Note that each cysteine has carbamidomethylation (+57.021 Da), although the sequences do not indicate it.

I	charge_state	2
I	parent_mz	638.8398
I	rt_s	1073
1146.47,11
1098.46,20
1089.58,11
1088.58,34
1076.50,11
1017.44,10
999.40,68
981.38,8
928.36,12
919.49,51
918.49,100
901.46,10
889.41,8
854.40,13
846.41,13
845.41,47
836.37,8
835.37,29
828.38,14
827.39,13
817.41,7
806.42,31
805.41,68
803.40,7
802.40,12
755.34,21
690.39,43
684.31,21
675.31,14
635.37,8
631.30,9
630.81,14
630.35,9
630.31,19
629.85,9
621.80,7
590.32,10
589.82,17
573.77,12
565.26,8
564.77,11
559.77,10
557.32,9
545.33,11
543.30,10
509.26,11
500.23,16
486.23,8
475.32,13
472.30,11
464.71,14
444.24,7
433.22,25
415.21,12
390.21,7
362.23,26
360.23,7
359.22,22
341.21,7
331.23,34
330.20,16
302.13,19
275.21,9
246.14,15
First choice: TSGIIDSQISKQ
Chance of being right: 99%
Modified residues: none
Elemental formula: C53H93N15O21
Calculated monoisotopic mass: 1275.6670 Da
Share of listed intensity explained: 45%
Precursor neutral mass: 1275.665 Da
Peptide ends: one end was not made by the enzyme
What each peak is: y8 = 918.49, y7 = 805.41, y8 M+1 = 919.49, y6 = 690.39, a4 = 331.23, y10 = 1088.58, y7 M+1 = 806.42, y3 = 362.23, b4 = 359.22, b3 = 246.14, y4 = 475.32, b8 = 802.40, b5 = 472.30, y10 M+1 = 1089.58, y8-NH3 = 901.46, y2 = 275.21, precursor-H2O++ = 629.85, b8 M+1 = 803.40, a5 = 444.24, b4-H2O = 341.21, b4 M+1 = 360.23

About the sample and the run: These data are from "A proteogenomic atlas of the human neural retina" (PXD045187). The biological material was derived from Homo sapiens. Sample details: material: neural retina; clinical group: healthy (no visual impairment). The proteins were cleaved with chymotrypsin. The experiment used timsTOF Pro 2 as its mass spectrometer. Low-resolution MS/MS; allow 0.5 m/z on fragment masses.